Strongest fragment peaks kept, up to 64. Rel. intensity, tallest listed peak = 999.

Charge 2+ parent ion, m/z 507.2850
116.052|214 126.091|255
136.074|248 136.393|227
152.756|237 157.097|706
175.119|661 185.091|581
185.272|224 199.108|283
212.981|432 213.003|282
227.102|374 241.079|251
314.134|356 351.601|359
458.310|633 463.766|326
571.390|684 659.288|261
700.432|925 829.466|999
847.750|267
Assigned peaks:
175.119,y1+
458.310,y4+
571.390,y5+
700.432,y6+
829.466,y7+
463.766,y8++
185.091,b2+
314.134,b3+
157.097,a2+
199.108,int. PE-CO
227.102,int. PE
Rank 1: SPEEIAVLR
Confidence: 99%
Other candidates: none
Mods: none
Molecular formula: C44H76N12O15
Calculated mass: 1012.5553 Da
Bonds covered: 6 of 8
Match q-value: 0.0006
Protein's organism: Escherichia coli
Order not shown by the fragments: A6-L8

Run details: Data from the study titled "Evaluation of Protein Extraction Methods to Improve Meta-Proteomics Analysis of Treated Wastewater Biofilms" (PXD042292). The protease used was trypsin. The instrument was Q Exactive HF.